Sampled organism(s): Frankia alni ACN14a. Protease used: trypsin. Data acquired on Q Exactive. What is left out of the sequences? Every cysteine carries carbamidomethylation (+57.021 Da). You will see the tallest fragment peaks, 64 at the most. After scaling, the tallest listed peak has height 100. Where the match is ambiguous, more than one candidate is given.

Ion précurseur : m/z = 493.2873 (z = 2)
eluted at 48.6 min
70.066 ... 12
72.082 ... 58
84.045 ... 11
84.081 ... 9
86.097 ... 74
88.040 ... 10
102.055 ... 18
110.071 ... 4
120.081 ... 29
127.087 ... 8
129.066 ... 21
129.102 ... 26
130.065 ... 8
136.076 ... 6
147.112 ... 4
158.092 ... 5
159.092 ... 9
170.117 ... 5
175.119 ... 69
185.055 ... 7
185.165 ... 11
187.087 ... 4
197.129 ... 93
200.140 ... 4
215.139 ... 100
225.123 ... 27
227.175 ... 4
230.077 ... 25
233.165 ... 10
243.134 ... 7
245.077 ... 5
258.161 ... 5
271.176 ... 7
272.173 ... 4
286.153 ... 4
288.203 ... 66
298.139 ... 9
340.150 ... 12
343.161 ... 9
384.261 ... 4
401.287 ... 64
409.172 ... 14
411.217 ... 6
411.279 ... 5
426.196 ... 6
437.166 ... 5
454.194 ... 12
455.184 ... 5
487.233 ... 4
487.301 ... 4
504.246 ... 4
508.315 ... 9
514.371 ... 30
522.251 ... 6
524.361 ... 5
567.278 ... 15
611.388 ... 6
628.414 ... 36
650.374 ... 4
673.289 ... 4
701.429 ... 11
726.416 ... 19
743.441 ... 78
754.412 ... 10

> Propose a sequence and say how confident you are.
EIDNLLLR
Certainty: 99%

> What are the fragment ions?
215.14 a2; 743.44 y6; 86.10 imm(L/I); 175.12 y1; 288.20 y2; 401.29 y3; 628.41 y5; 514.37 y4; 225.12 b2-18; 230.08 int DN; 726.42 y6-17; 102.06 a1; 567.28 b5-18; 340.15 b3-18; 454.19 b4-18; 84.05 imm(E-18); 88.04 imm(D); 343.16 int IDN; 271.18 y2-17; 243.13 b2; 611.39 y5-17; 158.09 y1-17; 384.26 y3-17; 227.18 int LL

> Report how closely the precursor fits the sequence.
The m/z should be 493.2875 in theory, so the error is -0.4 ppm.

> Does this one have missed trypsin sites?
Missed sites: 0.